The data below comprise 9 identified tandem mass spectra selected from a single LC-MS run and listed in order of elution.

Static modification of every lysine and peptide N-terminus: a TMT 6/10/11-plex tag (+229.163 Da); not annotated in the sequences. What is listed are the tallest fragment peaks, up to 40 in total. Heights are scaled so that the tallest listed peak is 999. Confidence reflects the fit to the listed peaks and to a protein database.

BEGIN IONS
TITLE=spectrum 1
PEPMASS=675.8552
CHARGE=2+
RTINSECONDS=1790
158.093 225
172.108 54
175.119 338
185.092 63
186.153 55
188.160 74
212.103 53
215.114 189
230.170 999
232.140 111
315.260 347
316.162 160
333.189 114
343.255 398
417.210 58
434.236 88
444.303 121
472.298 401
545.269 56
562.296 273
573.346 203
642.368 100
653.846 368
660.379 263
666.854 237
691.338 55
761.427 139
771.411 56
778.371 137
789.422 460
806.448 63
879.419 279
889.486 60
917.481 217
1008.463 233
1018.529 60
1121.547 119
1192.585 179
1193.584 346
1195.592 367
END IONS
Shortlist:
1) LETSEQTTGR - 99%
PTMs: only the fixed ones | Calculated mass: 1349.6990 Da | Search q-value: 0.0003
Labelled peaks: 230.170 intact tag, 789.422 b_5, 472.298 b_2, 343.255 b_1, 315.260 a_1, 175.119 y_1, 879.419 y_8, 562.296 y_5, 660.379 b_4, 666.854 parent-H2O^2, 1008.463 y_9, 158.093 y_1-NH3, 917.481 b_6, 573.346 b_3, 215.114 y_2-NH3, 316.162 y_3-NH3, 761.427 a_5, 778.371 y_7, 444.303 a_2, 333.189 y_3, 232.140 y_2, 642.368 b_4-H2O, 434.236 y_4, 1018.529 b_7, 889.486 a_6, 417.210 y_4-NH3, 545.269 y_5-NH3, 771.411 b_5-H2O, 691.338 y_6

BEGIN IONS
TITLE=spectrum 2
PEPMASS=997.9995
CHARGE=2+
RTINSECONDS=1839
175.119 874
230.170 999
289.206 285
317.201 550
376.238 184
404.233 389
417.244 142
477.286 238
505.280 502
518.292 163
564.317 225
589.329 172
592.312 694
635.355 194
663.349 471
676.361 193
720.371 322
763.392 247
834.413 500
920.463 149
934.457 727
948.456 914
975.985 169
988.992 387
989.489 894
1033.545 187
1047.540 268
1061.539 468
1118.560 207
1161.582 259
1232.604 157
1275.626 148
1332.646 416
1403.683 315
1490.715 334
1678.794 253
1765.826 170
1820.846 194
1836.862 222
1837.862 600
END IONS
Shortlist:
1) SSTSAGNNIGNSSATLER - 99%
PTMs: only the fixed ones | Calculated mass: 1993.9868 Da | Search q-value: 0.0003
Labelled peaks: 230.170 intact tag, 948.456 b_8, 989.489 parent-NH3^2, 175.119 y_1, 934.457 y_9, 592.312 b_4, 317.201 b_1, 505.280 b_3, 834.413 b_7, 663.349 b_5, 1061.539 b_9, 1332.646 y_13, 404.233 b_2, 988.992 parent-H2O^2, 1490.715 y_15, 720.371 b_6, 1403.683 y_14, 289.206 a_1, 1047.540 y_10, 1161.582 y_11, 1678.794 y_17, 763.392 y_7, 477.286 a_3, 564.317 a_4, 1118.560 b_10, 635.355 a_5, 676.361 y_6, 1033.545 a_9, 376.238 a_2, 589.329 y_5, 518.292 y_4, 1232.604 b_11, 920.463 a_8, 1275.626 y_12, 417.244 y_3

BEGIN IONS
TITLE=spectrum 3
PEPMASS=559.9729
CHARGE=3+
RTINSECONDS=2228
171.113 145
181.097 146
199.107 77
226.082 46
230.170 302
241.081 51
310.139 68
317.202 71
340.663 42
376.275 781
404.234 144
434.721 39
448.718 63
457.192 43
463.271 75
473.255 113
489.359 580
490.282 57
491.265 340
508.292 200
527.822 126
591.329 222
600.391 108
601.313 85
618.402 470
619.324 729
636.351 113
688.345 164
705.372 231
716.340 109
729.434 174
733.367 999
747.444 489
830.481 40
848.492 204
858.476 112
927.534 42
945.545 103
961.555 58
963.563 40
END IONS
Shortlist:
1) SSSQNPTEELK - 99%
PTMs: only the fixed ones | Calculated mass: 1676.8987 Da | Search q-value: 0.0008
Labelled peaks: 733.367 b_5, 376.275 y_1, 619.324 b_4, 489.359 y_2, 747.444 y_4, 618.402 y_3, 491.265 b_3, 230.170 intact tag, 705.372 a_5, 591.329 a_4, 848.492 y_5, 729.434 y_4-H2O, 181.097 PT-H2O internal, 171.113 PT-CO internal, 404.234 b_2, 473.255 b_3-H2O, 716.340 b_5-NH3, 600.391 y_3-H2O, 945.545 y_6, 601.313 b_4-H2O, 199.107 PT internal, 463.271 a_3, 317.202 b_1, 457.192 PTEE internal, 927.534 y_6-H2O, 830.481 y_5-H2O

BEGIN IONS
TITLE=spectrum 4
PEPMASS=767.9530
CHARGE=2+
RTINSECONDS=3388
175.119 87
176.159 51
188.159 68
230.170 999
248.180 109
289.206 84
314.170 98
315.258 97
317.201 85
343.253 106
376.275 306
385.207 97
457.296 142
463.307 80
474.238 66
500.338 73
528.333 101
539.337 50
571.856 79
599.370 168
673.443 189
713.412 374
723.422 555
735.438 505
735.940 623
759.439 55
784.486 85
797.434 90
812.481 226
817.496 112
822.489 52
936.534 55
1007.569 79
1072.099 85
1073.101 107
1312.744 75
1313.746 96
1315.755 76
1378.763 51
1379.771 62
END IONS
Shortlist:
1) LNAANVPSYK - 99%
PTMs: only the fixed ones | Calculated mass: 1533.8921 Da | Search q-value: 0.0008
Labelled peaks: 230.170 intact tag, 723.422 y_4, 713.412 b_5, 376.275 y_1, 812.481 b_6, 599.370 b_4, 457.296 b_2, 343.253 b_1, 528.333 b_3, 315.258 a_1, 784.486 a_6, 1007.569 y_7, 500.338 a_3, 759.439 parent-NH3^2, 936.534 y_6, 822.489 y_5, 539.337 y_2

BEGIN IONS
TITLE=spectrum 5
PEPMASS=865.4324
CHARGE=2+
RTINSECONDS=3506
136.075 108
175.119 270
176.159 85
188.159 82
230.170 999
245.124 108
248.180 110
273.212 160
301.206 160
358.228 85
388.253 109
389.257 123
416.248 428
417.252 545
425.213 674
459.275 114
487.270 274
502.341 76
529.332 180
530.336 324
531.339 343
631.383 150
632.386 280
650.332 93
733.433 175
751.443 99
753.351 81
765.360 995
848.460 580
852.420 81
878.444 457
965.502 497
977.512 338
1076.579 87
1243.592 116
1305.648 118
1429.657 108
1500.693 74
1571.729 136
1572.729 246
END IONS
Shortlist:
1) AGEYDIVVNDYSR - 99%
PTMs: only the fixed ones | Calculated mass: 1728.8522 Da | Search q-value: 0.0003
Labelled peaks: 230.170 intact tag, 765.360 b_5, 425.213 y_3, 965.502 y_8, 878.444 b_6, 977.512 b_7, 487.270 b_3, 175.119 y_1, 301.206 b_1, 273.212 a_1, 1305.648 b_10, 1243.592 y_10, 459.275 a_3, 1429.657 y_12, 136.075 imm. Y, 245.124 y_2-NH3, 650.332 b_4, 1076.579 b_8, 358.228 b_2, 852.420 y_7, 753.351 y_6

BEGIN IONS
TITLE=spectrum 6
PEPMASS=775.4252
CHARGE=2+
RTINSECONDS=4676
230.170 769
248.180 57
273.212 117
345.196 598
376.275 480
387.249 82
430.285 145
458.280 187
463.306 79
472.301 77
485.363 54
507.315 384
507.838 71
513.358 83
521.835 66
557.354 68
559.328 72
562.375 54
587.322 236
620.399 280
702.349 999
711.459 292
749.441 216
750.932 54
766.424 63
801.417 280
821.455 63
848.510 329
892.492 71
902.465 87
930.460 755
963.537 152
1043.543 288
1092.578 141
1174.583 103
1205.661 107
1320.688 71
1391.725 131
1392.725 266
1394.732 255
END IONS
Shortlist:
1) DIEDVEIMK - 90%
PTMs: only the fixed ones | Calculated mass: 1548.8475 Da | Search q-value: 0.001
Labelled peaks: 702.349 b_4, 230.170 intact tag, 930.460 b_6, 345.196 b_1, 376.275 y_1, 507.315 y_2, 848.510 y_5, 1043.543 b_7, 801.417 b_5, 620.399 y_3, 587.322 b_3, 749.441 y_4, 458.280 b_2, 963.537 y_6, 430.285 a_2, 1092.578 y_7, 1205.661 y_8, 1174.583 b_8, 902.465 a_6, 559.328 a_3, 766.424 parent-H2O^2

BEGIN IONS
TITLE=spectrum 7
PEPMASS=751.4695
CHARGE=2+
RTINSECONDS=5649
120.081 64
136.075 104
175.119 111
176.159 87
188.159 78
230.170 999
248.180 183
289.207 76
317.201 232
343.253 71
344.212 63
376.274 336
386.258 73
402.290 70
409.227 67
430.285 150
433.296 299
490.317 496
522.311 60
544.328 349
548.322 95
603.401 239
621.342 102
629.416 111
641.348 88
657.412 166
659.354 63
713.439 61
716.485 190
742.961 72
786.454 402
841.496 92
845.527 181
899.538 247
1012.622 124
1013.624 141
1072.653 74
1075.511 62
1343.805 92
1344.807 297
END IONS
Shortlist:
1) SLNIELIGGK - 99%
PTMs: only the fixed ones | Calculated mass: 1500.9281 Da | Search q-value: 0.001
Labelled peaks: 230.170 intact tag, 490.317 y_3, 786.454 b_5, 544.328 b_3, 376.274 y_1, 433.296 y_2, 899.538 b_6, 603.401 y_4, 317.201 b_1, 716.485 y_5, 845.527 y_6, 657.412 b_4, 430.285 b_2, 1013.624 b_7 13C, 1012.622 b_7, 629.416 a_4, 289.207 a_1, 1072.653 y_8, 742.961 parent-NH3^2, 402.290 a_2

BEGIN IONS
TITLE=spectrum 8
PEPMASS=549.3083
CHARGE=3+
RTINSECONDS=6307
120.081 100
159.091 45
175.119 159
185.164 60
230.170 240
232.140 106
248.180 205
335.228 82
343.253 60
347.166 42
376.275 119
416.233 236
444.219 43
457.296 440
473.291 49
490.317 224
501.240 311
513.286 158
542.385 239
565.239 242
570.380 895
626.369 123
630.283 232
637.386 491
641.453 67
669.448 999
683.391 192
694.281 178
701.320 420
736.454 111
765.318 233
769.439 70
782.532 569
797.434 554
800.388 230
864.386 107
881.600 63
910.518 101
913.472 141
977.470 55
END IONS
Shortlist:
1) LNIVIVAEGAM[Oxidation]DR - 99%
PTMs: oxidation on M11 | Calculated mass: 1644.9072 Da | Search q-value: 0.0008
Labelled peaks: 669.448 b_4, 570.380 b_3, 782.532 b_5, 457.296 b_2, 701.320 y_7-CH4SO, 501.240 y_5-CH4SO, 565.239 y_5, 230.170 intact tag, 542.385 a_3, 765.318 y_7, 630.283 y_6-CH4SO, 800.388 y_8-CH4SO, 694.281 y_6, 175.119 y_1, 913.472 y_9-CH4SO, 864.386 y_8, 641.453 a_4, 881.600 b_6, 343.253 b_1, 977.470 y_9, 444.219 y_4-CH4SO
Probable second peptide in the scan: ADPLGNLVFNK [z=3] - 376.275 y_1, 416.233 b_2, 490.317 y_2, 513.286 b_3, 626.369 b_4, 637.386 y_3, 683.391 b_5, 736.454 y_4, 797.434 b_6, 910.518 b_7

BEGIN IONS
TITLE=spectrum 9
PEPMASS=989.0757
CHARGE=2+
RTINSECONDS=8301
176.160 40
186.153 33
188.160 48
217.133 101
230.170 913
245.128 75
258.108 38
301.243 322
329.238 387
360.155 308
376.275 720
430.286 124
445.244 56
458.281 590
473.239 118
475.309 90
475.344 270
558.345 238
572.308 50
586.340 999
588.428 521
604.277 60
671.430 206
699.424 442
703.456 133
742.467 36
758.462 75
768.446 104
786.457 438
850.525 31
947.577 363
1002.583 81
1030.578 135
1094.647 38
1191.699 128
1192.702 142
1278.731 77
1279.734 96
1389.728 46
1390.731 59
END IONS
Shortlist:
1) VEQISPFPFDLVK - 99%
PTMs: only the fixed ones | Calculated mass: 1976.1388 Da | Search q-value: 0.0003
Labelled peaks: 586.340 b_3, 230.170 intact tag, 376.275 y_1, 458.281 b_2, 588.428 y_3, 699.424 b_4, 786.457 b_5, 329.238 b_1, 947.577 y_6, 301.243 a_1, 360.155 PFD internal, 475.344 y_2, 558.345 a_3, 671.430 a_4, 1192.702 y_8 13C, 1030.578 b_7, 703.456 y_4, 1191.699 y_8, 430.286 a_2, 473.239 PFDL internal, 768.446 b_5-H2O, 217.133 PF-CO internal, 1279.734 y_9 13C, 1002.583 a_7, 1278.731 y_9, 245.128 PF internal, 758.462 a_5, 604.277 PFPFD internal, 1390.731 b_10 13C, 445.244 ISPF internal, 572.308 PFDLV internal, 1389.728 b_10, 1094.647 y_7, 258.108 EQ internal, 850.525 y_5

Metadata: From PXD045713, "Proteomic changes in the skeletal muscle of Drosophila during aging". Sample species: Drosophila melanogaster. Sample conditions: run type: fraction series; strain: w1118; material: thorax (skeletal muscle), male; mixed conditions: age 1 week and 8 weeks; fraction: 3. The peptides come from proteins digested with trypsin. The mass spectrometer used was Orbitrap Fusion, with HCD as the fragmentation method.